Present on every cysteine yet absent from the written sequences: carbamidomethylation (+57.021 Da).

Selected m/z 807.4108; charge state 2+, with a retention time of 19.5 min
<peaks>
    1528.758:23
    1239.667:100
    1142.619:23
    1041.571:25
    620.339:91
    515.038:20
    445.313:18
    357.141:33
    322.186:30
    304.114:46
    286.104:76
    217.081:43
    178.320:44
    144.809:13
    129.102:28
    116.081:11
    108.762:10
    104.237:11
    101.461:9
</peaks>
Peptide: TDSAPTGSSFAFGLKK (90%)
Mods: none
Formula: C72H112N18O24
Calculated monoisotopic mass: 1612.8097 Da
Mass error: -1.6 ppm
Matched intensity: 74%
Backbone bonds with an ion: 6 of 15
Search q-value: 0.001
Observed mass: 1612.807 Da
Annotation: 129.10 y1-H2O, 217.08 b2, 286.10 b3-H2O, 304.11 b3, 357.14 b4-H2O, 445.31 y4, 620.34 y12²⁺, 1041.57 y10, 1142.62 y11, 1239.67 y12

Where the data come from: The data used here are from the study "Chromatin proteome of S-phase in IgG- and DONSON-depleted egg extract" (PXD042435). Organism: Xenopus laevis. The sample: material: egg extract replicating chromatin; fraction: band 04. The protease used was trypsin. The peptides were measured on Orbitrap Fusion Lumos.